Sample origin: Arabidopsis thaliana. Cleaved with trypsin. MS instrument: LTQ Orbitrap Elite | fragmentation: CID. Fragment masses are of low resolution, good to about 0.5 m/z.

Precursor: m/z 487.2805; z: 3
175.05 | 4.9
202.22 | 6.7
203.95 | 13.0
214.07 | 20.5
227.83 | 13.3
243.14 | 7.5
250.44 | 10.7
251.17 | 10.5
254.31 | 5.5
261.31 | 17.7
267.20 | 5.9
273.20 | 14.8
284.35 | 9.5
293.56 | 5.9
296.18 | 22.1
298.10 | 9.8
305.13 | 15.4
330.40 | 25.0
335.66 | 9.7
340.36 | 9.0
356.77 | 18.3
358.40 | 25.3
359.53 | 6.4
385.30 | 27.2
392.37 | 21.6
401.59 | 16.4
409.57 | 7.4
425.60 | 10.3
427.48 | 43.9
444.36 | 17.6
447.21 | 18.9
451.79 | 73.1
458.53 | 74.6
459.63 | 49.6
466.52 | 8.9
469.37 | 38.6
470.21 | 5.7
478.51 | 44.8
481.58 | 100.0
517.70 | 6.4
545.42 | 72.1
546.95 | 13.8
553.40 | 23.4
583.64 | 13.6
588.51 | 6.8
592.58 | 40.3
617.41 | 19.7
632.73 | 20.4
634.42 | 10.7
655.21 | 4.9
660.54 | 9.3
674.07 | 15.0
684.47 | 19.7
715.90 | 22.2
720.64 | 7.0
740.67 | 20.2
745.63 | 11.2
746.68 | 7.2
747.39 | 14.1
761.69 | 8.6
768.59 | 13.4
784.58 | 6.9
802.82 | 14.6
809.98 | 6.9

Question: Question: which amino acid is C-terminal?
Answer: Arginine, i.e. R.

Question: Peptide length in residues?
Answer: Peptide length = 14 residues.

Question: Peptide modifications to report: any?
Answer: Modifications to report: none.

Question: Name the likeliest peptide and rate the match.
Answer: {"IYVAAGGLGIEQIR": "fairly high, 95%"}

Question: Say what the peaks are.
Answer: 358.40 b3-H2O or y6++, 458.53 b10++, 481.58 precursor-H2O+++, 545.42 y4, 592.58 y12++, 632.73 b7, 674.07 y13++, 745.63 b8, 784.58 b9-H2O, 802.82 b9

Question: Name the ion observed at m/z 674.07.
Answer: m/z 674.07 is due to y13++, that is, the last 13 residues (YVAAGGLGIEQIR), charge 2+.

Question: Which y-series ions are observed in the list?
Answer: y4, y12 and y13.

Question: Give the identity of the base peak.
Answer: m/z 481.58 is identified as precursor-H2O+++, representing the whole peptide after loss of water.